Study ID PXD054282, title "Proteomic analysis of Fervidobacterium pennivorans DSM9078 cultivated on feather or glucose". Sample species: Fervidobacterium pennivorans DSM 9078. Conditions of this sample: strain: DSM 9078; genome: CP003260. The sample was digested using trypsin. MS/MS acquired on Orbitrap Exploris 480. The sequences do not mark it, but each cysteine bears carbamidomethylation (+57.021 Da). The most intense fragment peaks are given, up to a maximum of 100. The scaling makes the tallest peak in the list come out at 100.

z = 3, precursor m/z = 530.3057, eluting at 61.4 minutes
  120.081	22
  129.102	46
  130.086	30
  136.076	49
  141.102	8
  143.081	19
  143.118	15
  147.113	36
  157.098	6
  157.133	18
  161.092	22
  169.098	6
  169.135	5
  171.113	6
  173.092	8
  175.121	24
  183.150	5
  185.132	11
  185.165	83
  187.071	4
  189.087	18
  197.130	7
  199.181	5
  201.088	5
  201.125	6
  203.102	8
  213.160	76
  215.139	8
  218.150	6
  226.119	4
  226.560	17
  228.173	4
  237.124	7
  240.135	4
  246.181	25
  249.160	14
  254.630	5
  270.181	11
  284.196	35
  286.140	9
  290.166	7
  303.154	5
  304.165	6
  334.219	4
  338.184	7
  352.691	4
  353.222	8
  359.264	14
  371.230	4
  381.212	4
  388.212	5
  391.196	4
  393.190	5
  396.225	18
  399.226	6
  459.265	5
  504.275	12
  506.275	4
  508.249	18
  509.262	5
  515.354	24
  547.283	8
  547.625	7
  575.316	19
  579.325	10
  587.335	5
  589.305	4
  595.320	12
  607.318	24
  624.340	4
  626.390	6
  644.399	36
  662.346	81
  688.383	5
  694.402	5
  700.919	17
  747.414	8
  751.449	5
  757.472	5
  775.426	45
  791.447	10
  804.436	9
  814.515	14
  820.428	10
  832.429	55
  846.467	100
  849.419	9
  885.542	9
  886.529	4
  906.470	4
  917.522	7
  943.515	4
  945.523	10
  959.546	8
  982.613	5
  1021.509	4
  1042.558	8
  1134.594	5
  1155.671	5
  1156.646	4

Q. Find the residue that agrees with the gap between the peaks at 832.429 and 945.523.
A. The gap equals 113.094 and corresponds to leucine or isoleucine (L/I), which has a residue mass of 113.084.

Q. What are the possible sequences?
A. STYRVPAGLEGVIVK, 99%

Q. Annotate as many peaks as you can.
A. y1-H2O = 129.102, y1-NH3 = 130.086, Imm-Y = 136.076, y1 = 147.113, a2 = 161.092, b2 = 189.087, int(PAG) = 226.119, y2-H2O = 228.173, y2 = 246.181, b4^2 = 254.630, int(GVI) = 270.181, int(EGV) = 286.140, b5^2 = 304.165, b6^2 = 352.691, y3 = 359.264, b7^2 = 388.212, int(LEGV) = 399.226, b4 = 508.249, y5 = 515.354, a5 = 579.325, b5-H2O = 589.305, b5 = 607.318, y6-H2O = 626.390, y6 = 644.399, y13^2 = 700.919, y14^2 = 751.449, y7 = 757.472, a8 = 804.436, y8 = 814.515, b8 = 832.429, y9 = 885.542, a9 = 917.522, b9 = 945.523, y10 = 982.613
Further peaks fit a co-eluting peptide: VLAISAITDR/2 at m/z 529.81, with y1 = 175.121, b2 = 213.160, b3 = 284.196, y3 = 391.196, y4 = 504.275, y5 = 575.316, y6 = 662.346, y8 = 846.467